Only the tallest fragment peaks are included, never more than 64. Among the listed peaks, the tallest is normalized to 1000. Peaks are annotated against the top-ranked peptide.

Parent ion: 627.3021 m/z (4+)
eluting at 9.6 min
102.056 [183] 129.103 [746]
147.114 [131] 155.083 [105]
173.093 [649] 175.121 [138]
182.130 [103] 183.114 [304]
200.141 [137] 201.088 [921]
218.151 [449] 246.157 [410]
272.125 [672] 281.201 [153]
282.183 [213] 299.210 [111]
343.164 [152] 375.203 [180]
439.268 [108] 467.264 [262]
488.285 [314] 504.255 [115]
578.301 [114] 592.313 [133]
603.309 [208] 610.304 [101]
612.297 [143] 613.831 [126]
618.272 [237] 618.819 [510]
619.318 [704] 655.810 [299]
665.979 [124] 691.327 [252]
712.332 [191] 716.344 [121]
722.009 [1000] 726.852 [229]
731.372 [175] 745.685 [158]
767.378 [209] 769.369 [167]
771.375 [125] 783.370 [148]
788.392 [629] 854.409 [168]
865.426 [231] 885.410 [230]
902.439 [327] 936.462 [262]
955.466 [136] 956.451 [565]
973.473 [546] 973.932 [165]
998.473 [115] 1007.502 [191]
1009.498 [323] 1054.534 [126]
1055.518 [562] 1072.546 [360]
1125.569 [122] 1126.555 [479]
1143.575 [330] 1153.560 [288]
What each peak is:
m/z 147.114: y1
m/z 218.151: y2
m/z 865.426: y8
m/z 936.462: y9
m/z 1007.502: y10
m/z 504.255: y10++
m/z 612.297: y12++
m/z 655.810: y13++
m/z 691.327: y14++
m/z 726.852: y15++
m/z 998.473: y20++
m/z 665.979: y20+++
m/z 722.009: y22+++
m/z 745.685: y23+++
m/z 1153.560: y24++
m/z 769.369: y24+++
m/z 201.088: b2
m/z 272.125: b3
m/z 343.164: b4
m/z 129.103: y1-H2O
m/z 200.141: y2-H2O
m/z 173.093: a2
m/z 102.056: E immonium
Proposed peptides:
#1 AEAAPAKDDGQAASSEAASTKSEDAK	0.90
Modifications: none
Intensity explained: 42%
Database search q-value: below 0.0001
Protein: Flagellar motor protein MotB (C3Y92_18485, A0A4P6HPA4)
Residues: 331-356

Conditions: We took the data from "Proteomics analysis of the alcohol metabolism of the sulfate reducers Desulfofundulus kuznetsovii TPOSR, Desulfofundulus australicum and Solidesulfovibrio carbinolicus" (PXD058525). Sample conditions: material: cells; genotype: wild type; treatment: electron donor: methanol; dose: 20 mM; medium: sulfate basal medium with cobalt and vitamin B12; time: mid-exponential phase. Digestion of the proteins employed trypsin. MS instrument: Orbitrap Exploris 480 | fragmentation: HCD.